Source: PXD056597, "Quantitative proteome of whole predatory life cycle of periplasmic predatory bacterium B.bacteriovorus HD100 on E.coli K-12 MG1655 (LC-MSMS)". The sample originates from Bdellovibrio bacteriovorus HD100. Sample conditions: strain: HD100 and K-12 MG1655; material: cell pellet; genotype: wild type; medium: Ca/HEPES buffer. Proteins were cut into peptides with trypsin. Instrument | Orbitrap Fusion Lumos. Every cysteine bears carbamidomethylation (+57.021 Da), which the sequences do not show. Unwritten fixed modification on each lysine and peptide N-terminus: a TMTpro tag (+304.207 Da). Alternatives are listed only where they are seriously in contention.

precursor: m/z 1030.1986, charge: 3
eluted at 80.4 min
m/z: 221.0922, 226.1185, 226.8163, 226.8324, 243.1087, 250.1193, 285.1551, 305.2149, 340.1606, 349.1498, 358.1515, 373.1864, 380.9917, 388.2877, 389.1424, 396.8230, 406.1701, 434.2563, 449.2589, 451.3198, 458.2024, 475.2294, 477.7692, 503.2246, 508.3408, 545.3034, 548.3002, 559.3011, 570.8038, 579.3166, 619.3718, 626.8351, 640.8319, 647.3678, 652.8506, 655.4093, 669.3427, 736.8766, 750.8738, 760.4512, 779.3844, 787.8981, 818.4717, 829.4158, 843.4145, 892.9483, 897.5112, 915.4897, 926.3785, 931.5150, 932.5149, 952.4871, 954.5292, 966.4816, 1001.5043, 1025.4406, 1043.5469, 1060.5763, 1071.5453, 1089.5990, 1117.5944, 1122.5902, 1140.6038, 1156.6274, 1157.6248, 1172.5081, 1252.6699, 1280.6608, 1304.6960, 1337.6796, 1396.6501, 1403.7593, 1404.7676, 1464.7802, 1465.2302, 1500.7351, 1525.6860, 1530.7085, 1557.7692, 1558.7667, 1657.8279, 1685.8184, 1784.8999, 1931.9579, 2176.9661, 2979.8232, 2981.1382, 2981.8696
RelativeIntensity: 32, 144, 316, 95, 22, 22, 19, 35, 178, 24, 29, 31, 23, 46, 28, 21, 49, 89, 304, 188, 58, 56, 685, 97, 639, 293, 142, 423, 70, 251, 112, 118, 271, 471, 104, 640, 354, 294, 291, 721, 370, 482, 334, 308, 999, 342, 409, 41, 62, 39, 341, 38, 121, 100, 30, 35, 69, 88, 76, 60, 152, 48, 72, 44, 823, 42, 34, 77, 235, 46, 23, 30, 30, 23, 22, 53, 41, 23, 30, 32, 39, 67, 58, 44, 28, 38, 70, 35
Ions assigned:
451.3198: y1
508.3408: y2
655.4093: y3
818.4717: y4
932.5149: y5
1060.5763: y6
1157.6248: y7
579.3166: y7(2+)
1304.6960: y8
652.8506: y8(2+)
1403.7593: y9
434.2563: b1
548.3002: b2
647.3678: b3
760.4512: b4
897.5112: b5
449.2589: b5(2+)
954.5292: b6
477.7692: b6(2+)
1117.5944: b7
559.3011: b7(2+)
1280.6608: b8
640.8319: b8(2+)
1337.6796: b9
669.3427: b9(2+)
1500.7351: b10
750.8738: b10(2+)
1557.7692: b11
779.3844: b11(2+)
1685.8184: b12
843.4145: b12(2+)
1784.8999: b13
892.9483: b13(2+)
1931.9579: b14
966.4816: b14(2+)
915.4897: y5-NH3
1043.5469: y6-NH3
1140.6038: y7-NH3
570.8038: y7-NH3(2+)
619.3718: a3
1089.5990: a7
1252.6699: a8
1657.8279: a12
221.0922: internal-GY
226.1185: internal-PQ
243.1087: internal-QN
285.1551: internal-GQV
340.1606: internal-PQN
349.1498: internal-YGQ
358.1515: internal-HGY
373.1864: internal-FPQ
406.1701: internal-QNY
503.2246: internal-PQNY
305.2149: tag ion
1404.7676: y9 M+1
1558.7667: b11 M+1
First choice: ENVIHGYYGYGQVFPQNYFGK (99%)
Theoretical neutral mass: 3087.5740 Da; Error: -0.0 ppm; Explained intensity: 80%; Cleavages seen: 20 of 20; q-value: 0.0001; Species: Bdellovibrio bacteriovorus